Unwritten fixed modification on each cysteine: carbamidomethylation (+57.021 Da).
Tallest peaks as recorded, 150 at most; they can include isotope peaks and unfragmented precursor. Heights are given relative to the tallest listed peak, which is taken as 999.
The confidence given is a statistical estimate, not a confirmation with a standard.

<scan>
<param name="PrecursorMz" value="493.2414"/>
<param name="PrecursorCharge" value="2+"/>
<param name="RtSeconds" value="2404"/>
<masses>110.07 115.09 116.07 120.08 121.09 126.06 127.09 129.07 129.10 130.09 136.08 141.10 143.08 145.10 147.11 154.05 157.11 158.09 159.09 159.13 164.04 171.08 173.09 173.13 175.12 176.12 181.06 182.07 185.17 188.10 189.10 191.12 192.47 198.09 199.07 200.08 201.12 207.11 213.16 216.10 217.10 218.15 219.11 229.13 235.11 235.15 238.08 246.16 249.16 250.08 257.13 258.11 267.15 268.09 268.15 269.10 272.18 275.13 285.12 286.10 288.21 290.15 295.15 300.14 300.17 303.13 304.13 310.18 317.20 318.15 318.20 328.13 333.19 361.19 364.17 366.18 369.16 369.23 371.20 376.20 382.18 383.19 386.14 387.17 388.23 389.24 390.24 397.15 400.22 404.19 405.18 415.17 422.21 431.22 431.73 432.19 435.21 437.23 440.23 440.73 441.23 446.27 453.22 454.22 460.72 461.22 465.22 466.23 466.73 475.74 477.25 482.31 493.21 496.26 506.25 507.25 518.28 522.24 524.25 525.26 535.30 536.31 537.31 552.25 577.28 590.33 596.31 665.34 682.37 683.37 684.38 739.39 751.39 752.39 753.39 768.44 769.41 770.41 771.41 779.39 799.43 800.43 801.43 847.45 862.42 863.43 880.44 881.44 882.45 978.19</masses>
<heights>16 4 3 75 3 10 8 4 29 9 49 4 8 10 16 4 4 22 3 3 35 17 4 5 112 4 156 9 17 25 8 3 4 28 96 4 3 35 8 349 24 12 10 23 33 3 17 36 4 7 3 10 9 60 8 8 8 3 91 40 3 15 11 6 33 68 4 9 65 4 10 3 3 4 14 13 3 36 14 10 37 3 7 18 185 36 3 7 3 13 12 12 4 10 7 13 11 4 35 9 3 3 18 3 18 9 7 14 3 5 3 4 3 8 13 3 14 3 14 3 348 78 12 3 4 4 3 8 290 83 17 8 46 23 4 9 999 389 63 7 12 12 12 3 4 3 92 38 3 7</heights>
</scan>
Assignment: SQSFFAAAR picked at isotope +1
P(correct): 90%
Alternatives: n/a
PTMs: none
Elemental formula: C44H65N13O13
Theoretical neutral mass: 983.4825 Da
Matched intensity: 81%
Bonds covered: 7 of 8
Organism: Homo sapiens
Stretches of unproven order: S1-Q2
Identified fragments:
internal AA-CO 115.09
Imm-F 120.08
Imm-F isotope 121.09
internal AA 143.08
y1-H2O+ 157.11
y1-NH3+ 158.09
y1+ 175.12
y1+ isotope 176.12
a2+ 188.10
internal FA-CO 191.12
b2-H2O+ 198.09
b2-NH3+ 199.07
b2-NH3+ isotope 200.08
internal SF-CO 207.11
b2+ 216.10
b2+ isotope 217.10
internal FA 219.11
y2-NH3+ 229.13
internal SF 235.11
y2+ 246.16
internal FF-CO 267.15
b3-H2O+ 285.12
b3-NH3+ 286.10
internal FAA 290.15
internal FF 295.15
y3-NH3+ 300.17
b3+ 303.13
b3+ isotope 304.13
y3+ 317.20
y3+ isotope 318.20
internal FAAA 361.19
internal SFF-H2O 364.17
internal FFA 366.18
y4-NH3+ 371.20
y7-H2O++ 376.20
internal SFF 382.18
internal SFF isotope 383.19
y4+ 388.23
y4+ isotope 389.24
y4+ 2nd isotope 390.24
b4-H2O+ 432.19
internal FFAA 437.23
y8-H2O++ 440.23
y8-H2O++ isotope 440.73
internal SFFA 453.22
internal SFFA isotope 454.22
y5-NH3+ 518.28
y5+ 535.30
y5+ isotope 536.31
y5+ 2nd isotope 537.31
y6-NH3+ 665.34
y6+ 682.37
y6+ isotope 683.37
y6+ 2nd isotope 684.38
y7-H2O+ 751.39
y7+ 769.41
y7+ isotope 770.41
y7+ 2nd isotope 771.41
y8-NH3+ 880.44
y8-NH3+ isotope 881.44
y8-NH3+ 2nd isotope 882.45

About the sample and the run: Origin (species): Homo sapiens. The peptides result from digestion with trypsin. Note that fragmentation was by HCD.